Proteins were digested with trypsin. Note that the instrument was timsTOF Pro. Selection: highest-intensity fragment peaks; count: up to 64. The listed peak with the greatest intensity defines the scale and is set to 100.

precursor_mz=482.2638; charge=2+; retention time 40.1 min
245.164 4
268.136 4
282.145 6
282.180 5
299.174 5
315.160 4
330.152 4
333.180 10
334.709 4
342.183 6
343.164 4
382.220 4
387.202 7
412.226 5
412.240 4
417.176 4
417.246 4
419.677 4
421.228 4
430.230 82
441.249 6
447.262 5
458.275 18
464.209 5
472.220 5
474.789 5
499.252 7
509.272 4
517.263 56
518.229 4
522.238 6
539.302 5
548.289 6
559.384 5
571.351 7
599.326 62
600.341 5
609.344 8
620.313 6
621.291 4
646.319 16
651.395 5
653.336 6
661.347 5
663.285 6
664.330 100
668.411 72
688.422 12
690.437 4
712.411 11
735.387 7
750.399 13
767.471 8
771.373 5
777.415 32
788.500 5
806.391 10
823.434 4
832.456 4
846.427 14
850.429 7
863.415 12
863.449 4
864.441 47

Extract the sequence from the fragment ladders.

The precursor appears at m/z 482.2638 with charge 2+; its neutral mass is 962.513 Da.

Reading the y ions from the C-terminus, with water plus a proton (19.018) as the start:
y(n) 333.180: +314.162 = a gap that fits K + W (order open)
y(n) 430.230: +97.050 = P
y(n) 517.263: +87.033 = S
y(n) 664.330: +147.067 = F
y(n) 777.415: +113.085 = L/I
y(n) 864.441: +87.026 = S
End of the y ladder to MH+: 99.08 = V

Putting the steps together: VSLFSP[gap 314.162]. This is not a full sequence. Any L could be I.

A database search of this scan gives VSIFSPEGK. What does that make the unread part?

314.162 = EGK (calculated 314.159)
Total: 962.507 Da calculated, 962.513 Da from the precursor.

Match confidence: high
Ions assigned: 333.18 is y3 +EGK, 430.23 is y4 +P, 517.26 is y5 +S, 664.33 is y6 +F, 777.42 is y7 +I, 864.44 is y8 +S, 447.26 is b4, 499.25 is y5-H2O, 646.32 is y6-H2O, 282.18 is b3-H2O